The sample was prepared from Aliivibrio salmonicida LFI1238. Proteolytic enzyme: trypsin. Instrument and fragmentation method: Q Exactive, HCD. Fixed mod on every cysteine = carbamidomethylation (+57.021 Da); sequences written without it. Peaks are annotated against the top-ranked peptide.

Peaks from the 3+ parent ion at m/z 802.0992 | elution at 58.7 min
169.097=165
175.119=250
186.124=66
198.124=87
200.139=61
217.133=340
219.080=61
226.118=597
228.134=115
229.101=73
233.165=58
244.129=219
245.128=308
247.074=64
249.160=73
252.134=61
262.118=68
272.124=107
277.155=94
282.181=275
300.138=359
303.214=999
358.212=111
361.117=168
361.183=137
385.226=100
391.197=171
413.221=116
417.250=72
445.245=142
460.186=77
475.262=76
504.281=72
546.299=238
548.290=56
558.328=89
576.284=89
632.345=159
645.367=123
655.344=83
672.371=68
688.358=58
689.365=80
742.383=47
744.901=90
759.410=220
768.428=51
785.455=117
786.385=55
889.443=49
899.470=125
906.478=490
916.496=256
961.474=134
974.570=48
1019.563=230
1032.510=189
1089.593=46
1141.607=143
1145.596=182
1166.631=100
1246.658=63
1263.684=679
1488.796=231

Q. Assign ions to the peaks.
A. 175.12 y1 +R, 303.21 y2 +K, 475.26 y4 +GD, 546.30 y5 +A, 645.37 y6 +V, 759.41 y7 +N, 906.48 y8 +F, 1019.56 y9 +I, 1166.63 y10 +F, 1263.68 y11 +P, 632.35 y11 2+, 1488.80 y13 +PQ, 744.90 y13 2+, 229.10 b2 +MP, 300.14 b3 +A, 413.22 b4 +L, 576.28 b5 +Y, 689.37 b6 +L, 916.50 b8 +NL, 1141.61 b10 +PQ, 742.38 y7-NH3, 1246.66 y11-NH3, 786.39 b7-NH3, 899.47 b8-NH3, 385.23 a4, 548.29 a5, 169.10 int PA, 198.12 int PQ-CO, 200.14 int LN-CO, 217.13 int PF-CO, 226.12 int PQ, 228.13 int LN, 244.13 int DK, 245.13 int PF, 249.16 int LY-CO, 262.12 int FN, 277.16 int LY, 282.18 int PAL, 358.21 int PFI, 391.20 int YLN, 445.25 int PALY, 504.28 int LYLN, 558.33 int PALYL, 672.37 int PALYLN

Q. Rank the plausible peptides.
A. MPALYLNLPQPFIFNVAGDKR
Confidence: firm, 99%